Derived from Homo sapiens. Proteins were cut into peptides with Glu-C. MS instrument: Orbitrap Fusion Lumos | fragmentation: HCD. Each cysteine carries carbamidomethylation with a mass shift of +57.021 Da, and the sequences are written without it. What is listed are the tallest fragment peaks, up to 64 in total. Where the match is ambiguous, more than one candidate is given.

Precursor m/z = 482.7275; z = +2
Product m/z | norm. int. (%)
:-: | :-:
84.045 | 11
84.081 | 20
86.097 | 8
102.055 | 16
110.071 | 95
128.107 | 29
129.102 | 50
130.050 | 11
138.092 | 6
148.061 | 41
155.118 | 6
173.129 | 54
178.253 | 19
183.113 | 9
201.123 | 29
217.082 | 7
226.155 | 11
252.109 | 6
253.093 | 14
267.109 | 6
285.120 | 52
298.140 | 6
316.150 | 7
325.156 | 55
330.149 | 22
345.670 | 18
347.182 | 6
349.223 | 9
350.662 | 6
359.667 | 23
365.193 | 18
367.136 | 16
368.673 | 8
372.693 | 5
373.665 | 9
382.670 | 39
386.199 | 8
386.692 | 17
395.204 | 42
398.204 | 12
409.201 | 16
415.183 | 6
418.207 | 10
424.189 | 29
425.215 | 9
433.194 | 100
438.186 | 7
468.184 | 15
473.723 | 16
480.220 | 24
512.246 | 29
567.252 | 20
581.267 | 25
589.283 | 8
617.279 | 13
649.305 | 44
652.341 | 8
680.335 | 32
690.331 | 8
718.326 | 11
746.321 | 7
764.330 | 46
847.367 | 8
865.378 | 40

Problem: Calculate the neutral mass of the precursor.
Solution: It comes to 963.440 Da, via (m/z − 1.00728) × 2.

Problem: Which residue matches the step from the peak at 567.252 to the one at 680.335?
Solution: The match is leucine or isoleucine (L/I): gap 113.083, residue mass 113.084.

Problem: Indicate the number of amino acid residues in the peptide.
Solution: A total of 8 residues.

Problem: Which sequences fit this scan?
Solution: VTDHNLHE, near certain, 99%

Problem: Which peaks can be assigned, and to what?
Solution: y(7)^2 (433.194); Imm-H (110.071); y(5)^2 (325.156); a(2) (173.129); y(2) (285.120); y(6) (764.330); y(5) (649.305); y(1) (148.061); y(7) (865.378); y(6)^2 (382.670); b(6) (680.335); y(7)-H2O^2 (424.189); y(4) (512.246); b(2) (201.123); internal DHNL (480.220); b(5) (567.252); internal HNL (365.193); b(7)^2 (409.201); prec-H2O^2 (473.723); Imm-E (102.055); internal DHN (367.136); internal TDHN (468.184); internal DH (253.093); y(3) (398.204); Imm-E-H2O (84.045); y(1)-H2O (130.050); b(2)-H2O (183.113); y(6)-H2O^2 (373.665); y(7)-H2O (847.367); a(6) (652.341); Imm-L/I (86.097); b(3) (316.150); y(6)-H2O (746.321); internal TD (217.082); internal HN (252.109); b(3)-H2O (298.140); y(2)-H2O (267.109)

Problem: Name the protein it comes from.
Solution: U3 small nucleolar ribonucleoprotein protein IMP3 (IMP3, Q9NV31), residues 23 to 30.